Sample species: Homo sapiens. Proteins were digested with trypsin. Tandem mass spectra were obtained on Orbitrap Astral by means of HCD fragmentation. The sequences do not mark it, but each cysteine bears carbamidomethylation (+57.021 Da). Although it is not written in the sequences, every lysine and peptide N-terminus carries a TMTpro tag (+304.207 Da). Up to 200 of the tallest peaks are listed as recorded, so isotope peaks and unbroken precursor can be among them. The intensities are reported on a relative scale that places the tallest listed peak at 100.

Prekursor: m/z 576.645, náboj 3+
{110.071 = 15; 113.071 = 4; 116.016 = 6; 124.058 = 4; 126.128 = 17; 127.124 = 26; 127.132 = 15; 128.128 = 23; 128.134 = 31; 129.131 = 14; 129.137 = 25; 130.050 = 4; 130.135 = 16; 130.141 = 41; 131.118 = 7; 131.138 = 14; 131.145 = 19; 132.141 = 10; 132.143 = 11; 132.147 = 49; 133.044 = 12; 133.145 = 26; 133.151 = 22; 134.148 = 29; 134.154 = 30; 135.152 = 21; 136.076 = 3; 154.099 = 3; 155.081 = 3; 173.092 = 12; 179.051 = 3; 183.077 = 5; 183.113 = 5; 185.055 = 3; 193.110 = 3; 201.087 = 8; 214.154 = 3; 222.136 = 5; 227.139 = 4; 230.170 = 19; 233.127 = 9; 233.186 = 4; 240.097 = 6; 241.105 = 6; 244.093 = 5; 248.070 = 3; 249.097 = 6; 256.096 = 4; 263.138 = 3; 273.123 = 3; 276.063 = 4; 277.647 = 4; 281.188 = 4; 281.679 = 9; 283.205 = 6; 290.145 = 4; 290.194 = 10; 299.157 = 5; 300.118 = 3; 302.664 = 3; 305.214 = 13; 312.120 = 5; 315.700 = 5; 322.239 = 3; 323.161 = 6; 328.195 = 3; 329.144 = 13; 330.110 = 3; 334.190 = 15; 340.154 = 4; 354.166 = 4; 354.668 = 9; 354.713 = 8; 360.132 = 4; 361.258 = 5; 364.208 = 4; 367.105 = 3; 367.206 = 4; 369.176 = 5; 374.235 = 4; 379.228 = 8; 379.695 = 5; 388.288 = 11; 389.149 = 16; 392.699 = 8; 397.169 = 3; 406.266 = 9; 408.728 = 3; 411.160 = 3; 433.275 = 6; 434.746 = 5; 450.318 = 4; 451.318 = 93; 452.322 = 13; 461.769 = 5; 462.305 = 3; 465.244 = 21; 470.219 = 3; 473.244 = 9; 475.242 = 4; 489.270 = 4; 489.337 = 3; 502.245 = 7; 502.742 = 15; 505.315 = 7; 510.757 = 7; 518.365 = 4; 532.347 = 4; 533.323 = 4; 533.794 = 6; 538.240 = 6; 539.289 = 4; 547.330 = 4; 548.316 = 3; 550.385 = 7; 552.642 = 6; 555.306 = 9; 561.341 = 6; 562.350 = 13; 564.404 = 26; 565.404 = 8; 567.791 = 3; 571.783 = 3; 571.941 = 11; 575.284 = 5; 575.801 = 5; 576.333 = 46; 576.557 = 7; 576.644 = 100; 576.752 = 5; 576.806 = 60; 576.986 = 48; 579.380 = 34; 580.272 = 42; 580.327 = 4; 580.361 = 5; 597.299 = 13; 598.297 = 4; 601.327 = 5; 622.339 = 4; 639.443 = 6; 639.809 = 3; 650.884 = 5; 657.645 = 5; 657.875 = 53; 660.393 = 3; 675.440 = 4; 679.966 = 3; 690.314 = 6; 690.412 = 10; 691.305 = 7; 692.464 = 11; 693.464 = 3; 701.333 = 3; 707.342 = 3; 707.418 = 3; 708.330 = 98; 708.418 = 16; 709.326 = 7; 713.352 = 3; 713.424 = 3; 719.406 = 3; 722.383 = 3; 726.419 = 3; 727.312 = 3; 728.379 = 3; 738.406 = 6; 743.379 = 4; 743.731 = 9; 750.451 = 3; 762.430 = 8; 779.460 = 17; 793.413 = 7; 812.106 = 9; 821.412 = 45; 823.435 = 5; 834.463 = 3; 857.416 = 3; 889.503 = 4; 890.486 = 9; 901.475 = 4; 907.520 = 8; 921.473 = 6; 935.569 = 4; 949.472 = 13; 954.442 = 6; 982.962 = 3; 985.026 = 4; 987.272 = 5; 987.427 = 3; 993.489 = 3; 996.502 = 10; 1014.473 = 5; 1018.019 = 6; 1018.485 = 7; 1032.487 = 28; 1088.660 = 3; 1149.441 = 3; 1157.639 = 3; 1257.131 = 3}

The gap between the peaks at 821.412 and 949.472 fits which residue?
Taking the difference yields 128.060, in agreement with glutamine (Q), residue mass 128.059.

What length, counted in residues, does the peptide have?
Residue count: 9.

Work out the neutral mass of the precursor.
1726.913 Da [(m/z − 1.00728) × 3].

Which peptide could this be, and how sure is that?
CDQLQAEQK
Assignment confidence: 99%

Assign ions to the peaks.
reporter (126.13), reporter (127.12), reporter (127.13), reporter (128.13), reporter (128.13), reporter (129.13), reporter (129.14), reporter (130.14), reporter (130.14), reporter (131.14), reporter (131.15), reporter (132.14), reporter (132.14), reporter (132.15), C(cam) immonium (133.04), reporter (133.15), reporter (133.15), reporter (134.15), reporter (134.15), reporter (135.15), internal AE-CO (173.09), internal AE-H2O (183.08), internal AE (201.09), internal DQ (244.09), y2-NH3 2+ (281.68), y2 2+ (290.19), cleaved tag (305.21), internal QAE (329.14), y3 2+ (354.71), y1 (451.32), y1 13C (452.32), b1 (465.24), y2-NH3 (562.35), parent 3+ (576.64), y2 (579.38), b2 (580.27), b3-H2O (690.31), y3-H2O (690.41), b3-NH3 (691.31), b3 (708.33), y3 (708.42), b3 13C (709.33), y4-NH3 (762.43), y4 (779.46), a4 (793.41), b4 (821.41), y5-H2O (889.50), y5-NH3 (890.49), y5 (907.52), a5 (921.47), b5 (949.47)

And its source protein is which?
Tax1-binding protein 1 (TAX1BP1, Q86VP1), residues 196 to 204.

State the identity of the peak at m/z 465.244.
The annotation at m/z 465.244 is b1, which stands for the first residue (C), charge 1+.

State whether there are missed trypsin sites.
None.

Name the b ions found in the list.
b1, b2, b3, b4 and b5.